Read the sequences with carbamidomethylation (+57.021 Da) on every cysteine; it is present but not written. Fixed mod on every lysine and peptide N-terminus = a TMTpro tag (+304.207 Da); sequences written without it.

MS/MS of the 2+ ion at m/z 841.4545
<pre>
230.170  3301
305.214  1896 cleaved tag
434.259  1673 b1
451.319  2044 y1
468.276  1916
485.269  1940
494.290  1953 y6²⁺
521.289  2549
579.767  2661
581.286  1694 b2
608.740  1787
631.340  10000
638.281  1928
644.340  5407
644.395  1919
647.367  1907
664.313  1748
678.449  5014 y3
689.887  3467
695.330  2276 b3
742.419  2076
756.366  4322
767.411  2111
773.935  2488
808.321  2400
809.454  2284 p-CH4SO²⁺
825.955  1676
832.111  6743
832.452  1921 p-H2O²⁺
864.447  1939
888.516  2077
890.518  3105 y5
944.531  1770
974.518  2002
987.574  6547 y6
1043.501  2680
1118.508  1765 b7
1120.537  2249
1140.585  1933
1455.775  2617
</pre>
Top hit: EM(+15.99)NPPDNIK
ID confidence: 0.99
Next best: n/a
PTMs: oxidation on M2
Formula: C60[13C]14H122N14[15N]4O23S
Precursor mass error: -3.4 ppm
Share of listed intensity explained: 29%
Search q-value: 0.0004
Protein match: Interleukin-18 (IL18, Q14116)
Taxon: Homo sapiens
Measured neutral mass: 1680.894 Da

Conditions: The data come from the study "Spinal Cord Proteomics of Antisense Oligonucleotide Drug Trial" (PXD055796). The sample was taken from Homo sapiens. Sample details: run type: fraction series; material: spinal cord tissue; extract: high-pH reversed-phase peptide fraction; fraction: 56. The peptides come from proteins digested with trypsin. The fragmentation method was HCD, and the measurements were made on Orbitrap Astral.